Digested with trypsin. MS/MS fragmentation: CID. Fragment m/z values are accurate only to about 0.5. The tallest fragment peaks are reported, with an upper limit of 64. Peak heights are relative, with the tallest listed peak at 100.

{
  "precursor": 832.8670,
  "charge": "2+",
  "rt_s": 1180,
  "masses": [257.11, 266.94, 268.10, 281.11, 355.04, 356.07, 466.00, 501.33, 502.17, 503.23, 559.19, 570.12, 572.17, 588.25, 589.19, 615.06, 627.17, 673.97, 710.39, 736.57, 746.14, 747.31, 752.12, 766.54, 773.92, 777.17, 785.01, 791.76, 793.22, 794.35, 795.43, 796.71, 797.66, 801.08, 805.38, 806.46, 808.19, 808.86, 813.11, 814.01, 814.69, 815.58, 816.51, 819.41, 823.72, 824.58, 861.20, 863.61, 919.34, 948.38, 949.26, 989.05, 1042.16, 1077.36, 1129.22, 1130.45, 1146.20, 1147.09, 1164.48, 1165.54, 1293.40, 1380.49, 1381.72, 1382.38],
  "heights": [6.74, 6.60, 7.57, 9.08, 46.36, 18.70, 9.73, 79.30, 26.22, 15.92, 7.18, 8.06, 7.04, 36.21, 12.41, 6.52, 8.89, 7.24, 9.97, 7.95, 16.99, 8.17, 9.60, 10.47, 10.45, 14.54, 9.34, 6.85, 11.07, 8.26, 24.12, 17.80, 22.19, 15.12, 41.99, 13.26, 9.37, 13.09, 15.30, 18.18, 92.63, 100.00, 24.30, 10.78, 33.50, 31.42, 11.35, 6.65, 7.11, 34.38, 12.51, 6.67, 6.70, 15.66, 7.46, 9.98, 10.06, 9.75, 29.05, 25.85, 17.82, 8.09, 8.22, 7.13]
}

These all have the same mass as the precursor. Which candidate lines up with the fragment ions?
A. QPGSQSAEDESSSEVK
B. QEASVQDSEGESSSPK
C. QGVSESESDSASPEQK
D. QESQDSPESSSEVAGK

QGVSESESDSASPEQK, choice C.

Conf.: near certain
Fragment assignments: 266.94: b(3)-H2O, 268.10: b(3)-NH3, 355.04: b(4)-NH3, 501.33: y(4) or b(5), 570.12: b(6)-H2O, 588.25: y(5) or b(6), 746.14: y(7), 747.31: y(7) isotope, 823.72: precursor-H2O++, 861.20: y(8), 919.34: b(9), 948.38: y(9), 949.26: y(9) isotope, 1077.36: y(10) or b(11), 1164.48: y(11) or b(12), 1293.40: y(12), 1380.49: y(13)